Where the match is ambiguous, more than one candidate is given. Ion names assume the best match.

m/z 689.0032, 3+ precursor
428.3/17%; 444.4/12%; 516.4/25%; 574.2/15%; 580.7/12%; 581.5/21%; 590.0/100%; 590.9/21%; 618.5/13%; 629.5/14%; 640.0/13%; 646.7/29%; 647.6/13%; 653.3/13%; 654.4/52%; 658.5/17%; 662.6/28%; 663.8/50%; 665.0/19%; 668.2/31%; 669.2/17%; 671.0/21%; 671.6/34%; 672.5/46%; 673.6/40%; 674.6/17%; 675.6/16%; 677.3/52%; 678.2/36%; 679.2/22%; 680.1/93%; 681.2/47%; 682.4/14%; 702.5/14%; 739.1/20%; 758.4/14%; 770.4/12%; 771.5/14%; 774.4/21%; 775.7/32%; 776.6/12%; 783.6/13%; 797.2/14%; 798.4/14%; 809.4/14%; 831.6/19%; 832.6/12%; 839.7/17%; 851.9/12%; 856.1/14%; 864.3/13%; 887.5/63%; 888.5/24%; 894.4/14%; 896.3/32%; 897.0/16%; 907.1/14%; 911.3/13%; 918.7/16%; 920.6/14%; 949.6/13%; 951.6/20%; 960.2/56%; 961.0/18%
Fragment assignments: b8++ at 444.4, y4 at 516.4, y9++ at 590.0, y10++ at 646.7, y5 at 702.5, b7 at 774.4, b13++ at 775.7, b14++ at 839.7, b8 at 887.5, b8 13C at 888.5, b15++ at 896.3, b16++ at 960.2
Candidate: RSETNADLPSEYWQIQK
Confidence in the match: probable
PTMs: none | Bonds covered: 7 of 16 | Stretches of unproven order: R1-D7, P9-Y12

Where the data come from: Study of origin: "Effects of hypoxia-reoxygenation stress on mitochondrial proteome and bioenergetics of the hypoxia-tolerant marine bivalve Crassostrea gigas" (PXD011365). The specimen is from Magallana gigas. Sample conditions: material: gill mitochondria; extract: phosphoprotein-enriched mitochondrial proteins. The enzyme used for digestion was trypsin. Fragment m/z values are accurate only to about 0.5.